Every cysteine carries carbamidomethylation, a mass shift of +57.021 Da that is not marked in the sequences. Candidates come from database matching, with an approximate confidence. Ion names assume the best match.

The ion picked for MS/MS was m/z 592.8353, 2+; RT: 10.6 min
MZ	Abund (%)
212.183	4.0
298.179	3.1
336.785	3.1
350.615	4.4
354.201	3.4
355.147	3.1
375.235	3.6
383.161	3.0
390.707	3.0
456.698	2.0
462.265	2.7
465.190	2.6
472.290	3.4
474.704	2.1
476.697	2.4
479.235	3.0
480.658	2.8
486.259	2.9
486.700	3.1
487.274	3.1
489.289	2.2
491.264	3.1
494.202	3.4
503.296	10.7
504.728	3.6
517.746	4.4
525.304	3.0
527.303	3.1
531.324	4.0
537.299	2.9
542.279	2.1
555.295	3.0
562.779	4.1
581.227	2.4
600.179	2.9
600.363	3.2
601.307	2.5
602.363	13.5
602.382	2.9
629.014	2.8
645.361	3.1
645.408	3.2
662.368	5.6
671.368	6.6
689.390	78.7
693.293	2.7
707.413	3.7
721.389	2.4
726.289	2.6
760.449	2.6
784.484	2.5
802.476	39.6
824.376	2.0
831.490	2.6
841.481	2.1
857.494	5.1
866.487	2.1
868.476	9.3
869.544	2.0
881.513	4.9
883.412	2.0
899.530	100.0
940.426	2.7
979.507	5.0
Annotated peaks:
* 375.235 = y3 +SLR
* 503.296 = y4 +Q
* 602.363 = y5 +V
* 689.390 = y6 +S
* 802.476 = y7 +L
* 899.530 = y8 +P
* 881.513 = y8-H2O
* 298.179 = int. PLS
* 525.304 = int. PLSVQ
Match: ADVPLSVQSLR (0.99)
Modifications: none
Molecular formula: C51H89N15O17
Calculated monoisotopic mass: 1183.6561 Da
Precursor mass error: -0.0 ppm
Explained intensity: 59%
Backbone bonds with an ion: 6 of 10
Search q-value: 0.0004
From protein: BBSome complex member BBS1 (Bbs1, Q3V3N7)
Measured neutral mass: 1183.656 Da
Residues the ladder does not order: A1-V3, S9-R11

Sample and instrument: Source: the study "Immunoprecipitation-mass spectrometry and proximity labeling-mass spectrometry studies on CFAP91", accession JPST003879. The sample material stems from Mus musculus. Sample conditions: method: nanoLC-MS/MS, timsTOF Pro. Digested with trypsin.